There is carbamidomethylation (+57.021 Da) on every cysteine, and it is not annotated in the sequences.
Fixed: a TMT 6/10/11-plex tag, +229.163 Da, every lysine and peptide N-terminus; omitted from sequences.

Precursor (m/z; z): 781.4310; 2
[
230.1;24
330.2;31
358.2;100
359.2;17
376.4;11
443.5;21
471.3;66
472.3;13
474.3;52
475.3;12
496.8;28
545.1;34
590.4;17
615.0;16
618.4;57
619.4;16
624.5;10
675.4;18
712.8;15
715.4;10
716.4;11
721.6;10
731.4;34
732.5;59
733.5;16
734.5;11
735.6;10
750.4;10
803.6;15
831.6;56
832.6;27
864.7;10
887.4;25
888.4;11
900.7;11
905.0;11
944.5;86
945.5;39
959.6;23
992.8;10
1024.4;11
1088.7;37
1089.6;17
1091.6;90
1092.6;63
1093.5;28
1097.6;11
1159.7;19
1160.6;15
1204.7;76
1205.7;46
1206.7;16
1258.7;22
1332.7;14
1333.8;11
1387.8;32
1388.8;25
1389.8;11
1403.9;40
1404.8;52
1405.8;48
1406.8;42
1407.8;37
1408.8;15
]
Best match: QLFGGVQEAVER
Conf.: 99%
Modified residues: only the fixed ones
Error: +0.7 ppm
Protein's organism: Pelagomonas calceolata
Neutral mass: 1560.847 Da
Annotation:
474.3  y4
731.4  y6 +QE
887.4  y8 +GV
944.5  y9 +G
1091.6  y10 +F
1204.7  y11 +L
358.2  b1 +Q
471.3  b2 +L
618.4  b3 +F
675.4  b4 +G
732.5  b5 +G
831.6  b6 +V
959.6  b7 +Q
1088.7  b8 +E
1159.7  b9 +A
1258.7  b10 +V
1387.8  b11 +E
715.4  b5-NH3
330.2  a1
443.5  a2
590.4  a3
803.6  a6
359.2  b1 isotope
472.3  b2 isotope
475.3  y4 isotope
619.4  b3 isotope
733.5  b5 isotope
832.6  b6 isotope
888.4  y8 isotope
945.5  y9 isotope
1089.6  b8 isotope
1092.6  y10 isotope
1160.6  b9 isotope
1205.7  y11 isotope
1388.8  b11 isotope

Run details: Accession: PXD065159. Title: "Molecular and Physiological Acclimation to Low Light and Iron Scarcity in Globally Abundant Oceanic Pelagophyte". Sample from Pelagomonas calceolata. Sample conditions: strain: CCMP1756; material: cells; medium: Aquil synthetic seawater; mixed conditions: iron replete, deplete and resupply at high and low light, day and night, plus pooled reference; fraction: 9. Digest: trypsin. These are CID spectra acquired on LTQ Orbitrap Velos. Expect fragment mass errors of up to 0.5 m/z.